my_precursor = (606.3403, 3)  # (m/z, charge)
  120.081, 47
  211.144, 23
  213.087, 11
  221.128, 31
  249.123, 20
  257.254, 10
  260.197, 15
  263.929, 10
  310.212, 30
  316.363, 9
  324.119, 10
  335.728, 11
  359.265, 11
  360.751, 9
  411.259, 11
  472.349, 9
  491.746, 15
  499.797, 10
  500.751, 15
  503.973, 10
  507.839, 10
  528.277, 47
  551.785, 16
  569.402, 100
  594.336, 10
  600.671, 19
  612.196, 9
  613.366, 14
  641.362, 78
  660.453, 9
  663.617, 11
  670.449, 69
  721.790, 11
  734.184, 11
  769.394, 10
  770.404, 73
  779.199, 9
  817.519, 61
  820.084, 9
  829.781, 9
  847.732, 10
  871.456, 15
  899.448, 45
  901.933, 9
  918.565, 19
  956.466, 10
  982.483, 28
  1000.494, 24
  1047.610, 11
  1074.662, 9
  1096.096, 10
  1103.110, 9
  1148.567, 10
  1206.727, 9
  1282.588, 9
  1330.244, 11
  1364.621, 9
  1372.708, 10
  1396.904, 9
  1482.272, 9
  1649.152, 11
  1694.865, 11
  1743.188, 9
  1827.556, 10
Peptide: ERELIEETFTPLVLK (confidence 0.98)
Modifications: none
Formula: C83H137N19O26
Calculated mass: 1815.9982 Da
Precursor error: +0.5 ppm
Share of listed intensity explained: 67%
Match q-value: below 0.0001
Measured neutral mass: 1815.999 Da
Peak assignments:
120.081  imm F
211.144  int. PL
221.128  int. TF-CO
249.123  int. TF
260.197  y2
310.212  int. PLV
335.728  y6²⁺
359.265  y3
411.259  int. TPLV
472.349  y4
491.746  b8-H2O²⁺
500.751  b8²⁺
528.277  b4
569.402  y5
613.366  a5
641.362  b5
670.449  y6
770.404  b6
817.519  y7
871.456  a7
899.448  b7
918.565  y8
982.483  b8-H2O
1000.494  b8
1047.610  y9

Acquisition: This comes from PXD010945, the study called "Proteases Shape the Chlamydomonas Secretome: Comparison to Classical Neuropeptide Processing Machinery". Organism of origin: Chlamydomonas reinhardtii. The sample: material: soluble secretome of mating gametes; extract: SDS-PAGE gel slice, tryptic digest. The protein sample was treated with trypsin for digestion. Mass spectrometer: Orbitrap Fusion.